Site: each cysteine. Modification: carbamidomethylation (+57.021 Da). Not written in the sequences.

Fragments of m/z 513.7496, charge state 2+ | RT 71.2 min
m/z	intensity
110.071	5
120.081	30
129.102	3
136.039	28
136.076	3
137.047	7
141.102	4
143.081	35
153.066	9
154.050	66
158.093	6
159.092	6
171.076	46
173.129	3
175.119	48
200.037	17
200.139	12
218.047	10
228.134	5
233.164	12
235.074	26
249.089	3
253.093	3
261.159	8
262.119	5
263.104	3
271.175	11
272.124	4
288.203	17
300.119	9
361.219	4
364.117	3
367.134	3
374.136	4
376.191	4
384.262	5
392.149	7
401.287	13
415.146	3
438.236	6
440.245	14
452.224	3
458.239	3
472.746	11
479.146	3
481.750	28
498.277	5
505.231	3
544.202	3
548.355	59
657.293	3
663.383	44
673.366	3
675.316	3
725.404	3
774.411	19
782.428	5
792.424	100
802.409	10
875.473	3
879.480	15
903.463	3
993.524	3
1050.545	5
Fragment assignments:
* 175.12 = y1 +R
* 288.20 = y2 +I
* 401.29 = y3 +L
* 548.36 = y4 +F
* 663.38 = y5 +D
* 792.42 = y6 +E
* 235.07 = b2 +SM[+15.9949]
* 364.12 = b3 +E
* 479.15 = b4 +D
* 158.09 = y1-NH3
* 271.18 = y2-NH3
* 384.26 = y3-NH3
* 774.41 = y6-H2O
* 171.08 = b2-CH4SO
* 300.12 = b3-CH4SO
* 415.15 = b4-CH4SO
* 481.75 = precursor-CH4SO²⁺
* 505.23 = precursor-NH3²⁺
* 263.10 = DF internal
* 120.08 = imm F
Best match: SM[+15.9949]EDFLIR
Confidence in the match: very strong, 99%
Modifications: oxidation on M2; Molecular formula: C44H71N11O15S; Calculated monoisotopic mass: 1025.4852 Da; Error: -0.5 ppm; Bond coverage: 6 of 7; Species: Cupriavidus metallidurans; Measured neutral mass: 1025.485 Da; Stretches of unproven order: S1-M2
Probably mixed in: IFNIGNPGNIHSVR (3+, m/z 513.28): b2 261.16, y3 361.22, y4 498.28, y6 725.40, y7 782.43, y8 879.48, y9 993.52, y10 1050.55

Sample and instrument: The sample is from Cupriavidus metallidurans CH34. Sample conditions: medium: Tris-buffered mineral salt medium with sodium gluconate. Cleavage enzyme: trypsin. Instrument = Orbitrap Exploris 480; fragmentation = HCD.